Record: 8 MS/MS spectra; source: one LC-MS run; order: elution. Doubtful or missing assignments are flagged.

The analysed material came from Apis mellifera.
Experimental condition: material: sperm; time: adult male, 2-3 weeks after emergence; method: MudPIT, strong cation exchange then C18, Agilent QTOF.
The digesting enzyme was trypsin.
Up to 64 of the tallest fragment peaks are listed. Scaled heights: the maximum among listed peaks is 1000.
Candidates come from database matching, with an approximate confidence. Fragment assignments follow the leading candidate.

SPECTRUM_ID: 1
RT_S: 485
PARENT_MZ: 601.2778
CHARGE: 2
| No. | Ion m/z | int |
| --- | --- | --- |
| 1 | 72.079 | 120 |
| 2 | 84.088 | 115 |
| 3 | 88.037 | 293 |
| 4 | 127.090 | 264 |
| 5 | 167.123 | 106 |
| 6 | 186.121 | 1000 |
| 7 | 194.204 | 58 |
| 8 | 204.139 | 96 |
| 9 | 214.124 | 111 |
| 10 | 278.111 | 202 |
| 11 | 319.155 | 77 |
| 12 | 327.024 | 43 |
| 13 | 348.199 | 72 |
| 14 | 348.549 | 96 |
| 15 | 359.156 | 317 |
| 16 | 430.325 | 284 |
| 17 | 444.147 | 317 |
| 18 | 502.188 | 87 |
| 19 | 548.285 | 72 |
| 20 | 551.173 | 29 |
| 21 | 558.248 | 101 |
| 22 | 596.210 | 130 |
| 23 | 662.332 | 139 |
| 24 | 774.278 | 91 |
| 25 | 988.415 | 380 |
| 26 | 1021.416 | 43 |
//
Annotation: 204.139 y2 +GK; 348.199 y4 +SG; 548.285 y6 +EA; 662.332 y7 +N; 214.124 b2 +NV; 72.079 Imm-V
Match: NVYYNEASGGK
ID confidence: 0.95
Elemental formula: C52H76N14O19; Precursor neutral mass: 1200.541 Da

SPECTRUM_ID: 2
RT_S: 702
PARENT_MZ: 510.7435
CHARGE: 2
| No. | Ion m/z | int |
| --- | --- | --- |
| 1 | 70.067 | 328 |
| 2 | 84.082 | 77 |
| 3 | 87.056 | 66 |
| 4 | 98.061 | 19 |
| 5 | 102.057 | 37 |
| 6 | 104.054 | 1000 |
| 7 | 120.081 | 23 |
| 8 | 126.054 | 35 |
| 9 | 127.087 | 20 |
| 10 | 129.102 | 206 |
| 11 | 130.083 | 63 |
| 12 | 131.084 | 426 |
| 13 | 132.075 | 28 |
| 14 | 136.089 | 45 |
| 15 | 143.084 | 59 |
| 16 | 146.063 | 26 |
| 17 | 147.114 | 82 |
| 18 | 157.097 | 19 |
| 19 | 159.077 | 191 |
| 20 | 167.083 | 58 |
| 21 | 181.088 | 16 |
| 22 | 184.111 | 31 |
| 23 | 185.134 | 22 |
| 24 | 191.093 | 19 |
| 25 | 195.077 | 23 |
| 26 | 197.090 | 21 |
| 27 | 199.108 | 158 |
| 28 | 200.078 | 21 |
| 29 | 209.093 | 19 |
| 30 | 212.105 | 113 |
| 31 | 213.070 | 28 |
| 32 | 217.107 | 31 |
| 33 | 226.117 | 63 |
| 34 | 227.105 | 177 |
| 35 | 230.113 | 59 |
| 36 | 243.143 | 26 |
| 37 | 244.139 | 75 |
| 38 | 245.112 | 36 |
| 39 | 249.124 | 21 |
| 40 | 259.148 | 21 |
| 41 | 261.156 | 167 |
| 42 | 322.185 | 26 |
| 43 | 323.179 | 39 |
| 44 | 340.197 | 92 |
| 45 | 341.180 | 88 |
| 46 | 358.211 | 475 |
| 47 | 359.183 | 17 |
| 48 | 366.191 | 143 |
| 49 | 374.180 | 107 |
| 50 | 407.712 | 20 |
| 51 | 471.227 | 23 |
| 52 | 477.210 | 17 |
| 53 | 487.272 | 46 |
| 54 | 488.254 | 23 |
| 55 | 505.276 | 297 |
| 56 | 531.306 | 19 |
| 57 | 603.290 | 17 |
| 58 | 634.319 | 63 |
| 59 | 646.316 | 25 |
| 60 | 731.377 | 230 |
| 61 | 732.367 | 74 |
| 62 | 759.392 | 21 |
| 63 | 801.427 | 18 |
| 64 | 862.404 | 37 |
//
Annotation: 147.114 y1 +K; 261.156 y2 +N; 358.211 y3 +P; 505.276 y4 +F; 634.319 y5 +E; 731.377 y6 +P; 366.191 y6 2+; 862.404 y7 +M; 159.077 b2 +SA; 129.102 y1-H2O; 130.083 y1-NH3; 243.143 y2-H2O; 340.197 y3-H2O; 341.180 y3-NH3; 487.272 y4-H2O; 488.254 y4-NH3; 131.084 a2; 184.111 int. PN-CO; 199.108 int. PE-CO; 209.093 int. PE-H2O; 212.105 int. PN; 227.105 int. PE; 471.227 int. PEFP; 70.067 Imm-P; 84.082 Imm-K-NH3; 87.056 Imm-N; 102.057 Imm-E; 104.054 Imm-M; 120.081 Imm-F
Match: SAMPEFPNK
ID confidence: 0.99
Elemental formula: C45H69N11O14S; Precursor neutral mass: 1019.472 Da

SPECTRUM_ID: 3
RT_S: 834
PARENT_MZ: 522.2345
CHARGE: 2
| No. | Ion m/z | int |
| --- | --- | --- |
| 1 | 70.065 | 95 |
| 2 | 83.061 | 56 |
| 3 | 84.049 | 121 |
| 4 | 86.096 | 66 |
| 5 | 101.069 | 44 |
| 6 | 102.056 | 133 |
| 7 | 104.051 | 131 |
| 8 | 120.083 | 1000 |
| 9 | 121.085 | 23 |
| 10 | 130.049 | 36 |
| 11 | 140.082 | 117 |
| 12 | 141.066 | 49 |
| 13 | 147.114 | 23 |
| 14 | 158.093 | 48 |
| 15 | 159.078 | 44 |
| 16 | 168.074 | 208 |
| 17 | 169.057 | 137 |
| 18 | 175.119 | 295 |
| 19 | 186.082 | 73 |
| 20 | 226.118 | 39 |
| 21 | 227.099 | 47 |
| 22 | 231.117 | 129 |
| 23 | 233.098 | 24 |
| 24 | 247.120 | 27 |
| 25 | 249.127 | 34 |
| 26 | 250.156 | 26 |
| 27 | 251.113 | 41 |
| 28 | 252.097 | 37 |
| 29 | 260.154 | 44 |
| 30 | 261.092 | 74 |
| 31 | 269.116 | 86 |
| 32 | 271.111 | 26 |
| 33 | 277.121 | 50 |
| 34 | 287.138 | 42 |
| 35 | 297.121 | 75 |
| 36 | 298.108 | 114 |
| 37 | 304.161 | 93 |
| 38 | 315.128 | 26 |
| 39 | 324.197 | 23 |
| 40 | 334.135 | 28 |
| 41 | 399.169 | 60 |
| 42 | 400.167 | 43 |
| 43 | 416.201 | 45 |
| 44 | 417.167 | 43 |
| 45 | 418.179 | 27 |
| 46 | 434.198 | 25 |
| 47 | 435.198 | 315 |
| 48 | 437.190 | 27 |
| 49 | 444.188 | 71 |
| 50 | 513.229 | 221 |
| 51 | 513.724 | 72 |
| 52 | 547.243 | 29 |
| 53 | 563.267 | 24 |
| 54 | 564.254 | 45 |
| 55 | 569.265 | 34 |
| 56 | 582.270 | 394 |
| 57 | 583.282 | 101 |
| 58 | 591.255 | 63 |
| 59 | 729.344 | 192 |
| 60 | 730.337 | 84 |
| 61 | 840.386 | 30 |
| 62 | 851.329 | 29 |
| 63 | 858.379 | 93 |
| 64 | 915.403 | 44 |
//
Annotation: 175.119 y1 +R; 304.161 y2 +E; 435.198 y3 +M; 582.270 y4 +F; 729.344 y5 +F; 858.379 y6 +E; 915.403 y7 +G; 315.128 b3 +QGE; 418.179 y3-NH3; 564.254 y4-H2O; 840.386 y6-H2O; 168.074 b2-H2O; 169.057 b2-NH3; 297.121 b3-H2O; 298.108 b3-NH3; 444.188 b4-H2O; 591.255 b5-H2O; 851.329 b7-H2O; 101.069 a1; 158.093 a2; 287.138 a3; 513.229 precursor-H2O 2+; 513.724 precursor-NH3 2+; 233.098 int. ME-CO; 249.127 int. EF-CO; 261.092 int. ME; 277.121 int. EF; 334.135 int. GEF; 102.056 Imm-E; 104.051 Imm-M; 120.083 Imm-F; 121.085 Imm-F 13C; 583.282 y4 13C; 730.337 y5 13C
Match: QGEFFMER
ID confidence: 0.99
Elemental formula: C46H66N12O14S; Precursor neutral mass: 1042.454 Da

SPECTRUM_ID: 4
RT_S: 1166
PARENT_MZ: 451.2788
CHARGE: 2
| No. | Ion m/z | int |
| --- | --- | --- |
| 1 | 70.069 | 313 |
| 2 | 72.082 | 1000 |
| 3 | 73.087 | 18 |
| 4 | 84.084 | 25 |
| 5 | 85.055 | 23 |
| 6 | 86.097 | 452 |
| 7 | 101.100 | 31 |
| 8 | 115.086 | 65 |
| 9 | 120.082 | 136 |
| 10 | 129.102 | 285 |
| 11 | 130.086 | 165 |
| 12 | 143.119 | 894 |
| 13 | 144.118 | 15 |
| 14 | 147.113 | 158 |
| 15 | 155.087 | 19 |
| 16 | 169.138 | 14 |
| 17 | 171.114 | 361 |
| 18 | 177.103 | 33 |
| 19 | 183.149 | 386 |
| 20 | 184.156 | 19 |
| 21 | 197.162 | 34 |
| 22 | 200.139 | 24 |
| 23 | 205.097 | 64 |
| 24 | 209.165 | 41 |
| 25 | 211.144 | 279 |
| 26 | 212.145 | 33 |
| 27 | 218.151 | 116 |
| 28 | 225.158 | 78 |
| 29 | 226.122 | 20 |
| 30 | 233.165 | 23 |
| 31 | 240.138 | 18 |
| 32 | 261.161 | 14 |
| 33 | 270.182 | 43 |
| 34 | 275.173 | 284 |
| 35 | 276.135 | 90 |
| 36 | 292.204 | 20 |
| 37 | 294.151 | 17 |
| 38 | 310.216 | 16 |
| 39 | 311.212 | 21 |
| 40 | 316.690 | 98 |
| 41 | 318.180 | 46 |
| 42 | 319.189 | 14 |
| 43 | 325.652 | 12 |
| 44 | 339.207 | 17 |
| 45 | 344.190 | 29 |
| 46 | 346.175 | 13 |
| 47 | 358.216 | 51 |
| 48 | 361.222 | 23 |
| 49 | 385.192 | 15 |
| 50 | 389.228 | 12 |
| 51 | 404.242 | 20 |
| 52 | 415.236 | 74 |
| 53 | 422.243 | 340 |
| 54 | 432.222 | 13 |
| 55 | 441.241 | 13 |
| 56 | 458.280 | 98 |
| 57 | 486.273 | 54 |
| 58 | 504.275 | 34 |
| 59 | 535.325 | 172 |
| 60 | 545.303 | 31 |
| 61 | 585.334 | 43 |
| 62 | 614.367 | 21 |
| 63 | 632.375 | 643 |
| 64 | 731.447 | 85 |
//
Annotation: 147.113 y1 +K; 218.151 y2 +A; 275.173 y3 +G; 422.243 y4 +F; 535.325 y5 +L; 632.375 y6 +P; 316.690 y6 2+; 731.447 y7 +V; 171.114 b2 +GL; 270.182 b3 +V; 129.102 y1-H2O; 130.086 y1-NH3; 200.139 y2-H2O; 143.119 a2; 177.103 int. FG-CO; 183.149 int. PL-CO; 205.097 int. FG; 211.144 int. PL; 233.165 int. LF-CO; 261.161 int. LF; 276.135 int. FGA; 310.216 int. LVP; 318.180 int. LFG; 358.216 int. PLF; 415.236 int. PLFG; 486.273 int. PLFGA; 72.082 Imm-V; 84.084 Imm-K-NH3; 86.097 Imm-L/I; 120.082 Imm-F; 73.087 Imm-V 13C; 184.156 int. PL-CO 13C; 212.145 int. PL 13C
Match: GLVPLFGAK
ID confidence: 0.99
Elemental formula: C44H72N10O10; Precursor neutral mass: 900.543 Da

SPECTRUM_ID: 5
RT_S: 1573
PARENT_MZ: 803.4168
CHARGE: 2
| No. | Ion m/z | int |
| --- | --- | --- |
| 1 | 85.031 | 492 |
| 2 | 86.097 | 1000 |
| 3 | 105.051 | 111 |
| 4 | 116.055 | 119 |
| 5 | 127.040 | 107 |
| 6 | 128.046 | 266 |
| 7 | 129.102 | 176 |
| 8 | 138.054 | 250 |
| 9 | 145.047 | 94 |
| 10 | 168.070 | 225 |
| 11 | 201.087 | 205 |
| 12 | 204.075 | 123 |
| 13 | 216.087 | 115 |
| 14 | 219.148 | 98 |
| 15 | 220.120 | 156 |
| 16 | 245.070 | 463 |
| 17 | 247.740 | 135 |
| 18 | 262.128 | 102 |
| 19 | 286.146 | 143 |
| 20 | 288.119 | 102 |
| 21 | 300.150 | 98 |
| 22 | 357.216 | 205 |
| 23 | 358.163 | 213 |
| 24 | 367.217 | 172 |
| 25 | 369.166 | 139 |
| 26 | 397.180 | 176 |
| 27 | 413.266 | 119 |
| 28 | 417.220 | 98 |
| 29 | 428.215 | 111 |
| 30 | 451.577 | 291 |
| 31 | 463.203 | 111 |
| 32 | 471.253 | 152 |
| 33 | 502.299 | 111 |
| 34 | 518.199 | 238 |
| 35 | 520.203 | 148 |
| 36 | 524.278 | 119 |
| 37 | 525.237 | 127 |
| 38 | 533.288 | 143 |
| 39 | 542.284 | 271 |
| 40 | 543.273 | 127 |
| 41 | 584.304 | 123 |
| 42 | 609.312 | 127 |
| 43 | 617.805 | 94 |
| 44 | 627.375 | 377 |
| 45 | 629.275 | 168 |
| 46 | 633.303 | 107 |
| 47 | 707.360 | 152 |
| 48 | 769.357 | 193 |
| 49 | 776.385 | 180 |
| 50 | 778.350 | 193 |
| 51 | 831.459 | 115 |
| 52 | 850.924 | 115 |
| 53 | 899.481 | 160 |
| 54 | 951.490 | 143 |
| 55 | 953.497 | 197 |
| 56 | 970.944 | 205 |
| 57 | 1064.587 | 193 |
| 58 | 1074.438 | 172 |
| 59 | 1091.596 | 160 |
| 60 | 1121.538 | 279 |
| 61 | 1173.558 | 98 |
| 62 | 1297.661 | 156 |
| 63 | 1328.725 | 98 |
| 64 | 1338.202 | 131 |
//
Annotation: 609.312 y5; 951.490 y9; 1064.587 y10 +L; 245.070 b2 +DE; 358.163 b3 +I; 471.253 b4 +L; 542.284 b5 +A; 129.102 y1-H2O; 357.216 y3-H2O; 524.278 b5-H2O; 286.146 int. LGD; 86.097 Imm-L/I
Match: DEILALGDAVYAEVK
ID confidence: 0.90
Elemental formula: C72H116N16O25; Precursor neutral mass: 1604.819 Da

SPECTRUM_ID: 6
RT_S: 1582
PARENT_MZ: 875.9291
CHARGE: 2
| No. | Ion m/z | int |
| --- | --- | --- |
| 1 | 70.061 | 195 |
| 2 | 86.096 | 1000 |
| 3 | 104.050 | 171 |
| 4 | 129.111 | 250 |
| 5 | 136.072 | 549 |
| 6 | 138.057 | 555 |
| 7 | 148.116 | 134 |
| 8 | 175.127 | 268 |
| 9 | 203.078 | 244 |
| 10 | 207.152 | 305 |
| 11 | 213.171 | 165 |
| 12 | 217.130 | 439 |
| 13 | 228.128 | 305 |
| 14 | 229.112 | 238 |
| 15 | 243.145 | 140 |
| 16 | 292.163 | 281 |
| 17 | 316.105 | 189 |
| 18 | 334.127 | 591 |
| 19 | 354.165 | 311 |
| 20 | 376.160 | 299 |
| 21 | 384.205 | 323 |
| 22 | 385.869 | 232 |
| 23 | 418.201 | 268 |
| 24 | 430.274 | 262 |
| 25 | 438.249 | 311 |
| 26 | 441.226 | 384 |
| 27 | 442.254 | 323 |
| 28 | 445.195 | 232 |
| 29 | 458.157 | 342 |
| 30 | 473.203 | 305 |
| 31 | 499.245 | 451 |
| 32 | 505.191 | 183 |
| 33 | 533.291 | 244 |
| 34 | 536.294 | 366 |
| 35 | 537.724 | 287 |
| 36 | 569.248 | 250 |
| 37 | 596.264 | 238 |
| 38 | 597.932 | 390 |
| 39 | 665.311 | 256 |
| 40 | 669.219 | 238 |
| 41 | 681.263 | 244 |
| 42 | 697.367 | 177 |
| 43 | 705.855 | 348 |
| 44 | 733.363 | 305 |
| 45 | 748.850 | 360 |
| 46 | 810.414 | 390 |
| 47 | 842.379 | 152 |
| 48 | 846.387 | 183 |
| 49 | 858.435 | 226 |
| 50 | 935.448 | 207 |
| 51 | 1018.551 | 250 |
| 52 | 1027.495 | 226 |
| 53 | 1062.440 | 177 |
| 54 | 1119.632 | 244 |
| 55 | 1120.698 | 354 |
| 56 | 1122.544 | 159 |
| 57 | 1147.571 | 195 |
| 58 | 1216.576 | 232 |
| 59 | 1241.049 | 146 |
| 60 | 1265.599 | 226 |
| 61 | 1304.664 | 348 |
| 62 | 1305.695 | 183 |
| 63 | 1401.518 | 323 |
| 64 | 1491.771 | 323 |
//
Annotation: 533.291 y4; 1018.551 y9; 1304.664 y12 +ANT; 810.414 y15 2+ +AML; 203.078 b2 +MA; 334.127 b3 +M; 733.363 b7; 1216.576 y11-NH3; 316.105 b3-H2O; 86.096 Imm-L/I; 104.050 Imm-M; 129.111 Imm-R
Match: MAMLANTTAIAEAWTR
ID confidence: 0.75
Precursor neutral mass: 1749.844 Da

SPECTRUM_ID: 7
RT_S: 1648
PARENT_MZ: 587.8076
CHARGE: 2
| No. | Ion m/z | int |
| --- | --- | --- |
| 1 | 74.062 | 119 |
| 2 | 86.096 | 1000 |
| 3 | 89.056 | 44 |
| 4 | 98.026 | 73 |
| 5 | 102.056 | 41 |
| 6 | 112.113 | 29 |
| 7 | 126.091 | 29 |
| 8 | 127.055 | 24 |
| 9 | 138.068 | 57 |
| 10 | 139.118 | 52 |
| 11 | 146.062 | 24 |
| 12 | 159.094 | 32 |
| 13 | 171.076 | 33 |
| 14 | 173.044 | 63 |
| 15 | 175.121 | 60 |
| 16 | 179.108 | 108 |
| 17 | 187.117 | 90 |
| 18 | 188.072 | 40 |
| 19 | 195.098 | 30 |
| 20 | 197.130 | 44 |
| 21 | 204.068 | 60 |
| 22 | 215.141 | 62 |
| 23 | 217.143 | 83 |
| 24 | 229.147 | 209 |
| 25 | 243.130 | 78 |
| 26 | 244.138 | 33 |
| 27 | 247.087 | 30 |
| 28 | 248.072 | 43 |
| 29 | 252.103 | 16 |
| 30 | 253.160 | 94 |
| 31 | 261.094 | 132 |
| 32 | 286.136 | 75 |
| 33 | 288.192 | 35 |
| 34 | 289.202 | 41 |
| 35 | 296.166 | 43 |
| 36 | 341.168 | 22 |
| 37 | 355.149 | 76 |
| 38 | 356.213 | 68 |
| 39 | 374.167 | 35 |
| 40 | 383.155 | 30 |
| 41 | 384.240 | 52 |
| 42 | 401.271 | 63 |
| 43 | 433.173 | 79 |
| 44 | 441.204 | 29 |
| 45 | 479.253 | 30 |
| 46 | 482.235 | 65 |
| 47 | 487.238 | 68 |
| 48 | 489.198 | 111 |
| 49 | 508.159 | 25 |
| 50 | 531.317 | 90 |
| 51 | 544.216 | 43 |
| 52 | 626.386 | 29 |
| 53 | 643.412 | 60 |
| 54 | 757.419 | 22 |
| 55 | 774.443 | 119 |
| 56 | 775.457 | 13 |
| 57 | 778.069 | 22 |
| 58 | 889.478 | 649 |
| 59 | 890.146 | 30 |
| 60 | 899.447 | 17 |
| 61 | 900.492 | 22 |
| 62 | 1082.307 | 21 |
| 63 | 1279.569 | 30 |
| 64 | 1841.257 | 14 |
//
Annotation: 175.121 y1 +R; 288.192 y2 +L; 401.271 y3 +L; 643.412 y5 +IE; 774.443 y6 +M; 889.478 y7 +D; 286.136 b3 +DGI; 626.386 y5-NH3; 757.419 y6-NH3; 383.155 b4-H2O; 215.141 int. IE-CO; 243.130 int. IE; 356.213 int. IEL; 374.167 int. MIE; 489.198 int. DMIE; 86.096 Imm-L/I; 102.056 Imm-E; 775.457 y6 13C
Match: DGIDMIELLR
ID confidence: 0.99
Elemental formula: C50H87N13O17S; Precursor neutral mass: 1173.601 Da

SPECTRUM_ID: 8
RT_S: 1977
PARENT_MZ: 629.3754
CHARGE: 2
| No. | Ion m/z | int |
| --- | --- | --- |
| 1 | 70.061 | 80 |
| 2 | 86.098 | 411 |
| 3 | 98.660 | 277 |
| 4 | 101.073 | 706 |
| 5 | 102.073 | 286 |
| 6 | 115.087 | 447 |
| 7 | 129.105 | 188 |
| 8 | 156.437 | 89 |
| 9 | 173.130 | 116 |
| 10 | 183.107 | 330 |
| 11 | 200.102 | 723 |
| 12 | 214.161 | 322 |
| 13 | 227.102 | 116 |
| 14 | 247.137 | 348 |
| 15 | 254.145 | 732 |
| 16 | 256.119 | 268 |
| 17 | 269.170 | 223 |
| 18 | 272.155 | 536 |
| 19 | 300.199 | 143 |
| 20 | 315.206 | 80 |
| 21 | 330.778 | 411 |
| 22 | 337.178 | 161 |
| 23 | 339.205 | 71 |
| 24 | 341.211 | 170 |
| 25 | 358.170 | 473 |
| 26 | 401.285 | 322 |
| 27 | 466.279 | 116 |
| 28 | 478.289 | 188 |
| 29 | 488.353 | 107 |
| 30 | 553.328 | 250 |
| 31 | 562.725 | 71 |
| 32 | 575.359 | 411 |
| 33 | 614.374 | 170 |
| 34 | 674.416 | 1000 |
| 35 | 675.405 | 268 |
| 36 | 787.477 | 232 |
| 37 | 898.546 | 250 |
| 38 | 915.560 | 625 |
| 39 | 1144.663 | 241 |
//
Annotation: 401.285 y3 +ILR; 575.359 y5 +SS; 674.416 y6 +V; 915.560 y8 +QI; 1144.663 y11 +SAA; 272.155 b3 +LSA; 898.546 y8-NH3; 254.145 b3-H2O; 173.130 a2; 200.102 int. AQ; 341.211 int. QIV; 358.170 int. SAAQ; 86.098 Imm-L/I; 101.073 Imm-Q
Match: LSAAQIVSSILR
ID confidence: 0.99
Elemental formula: C55H100N16O17; Precursor neutral mass: 1256.736 Da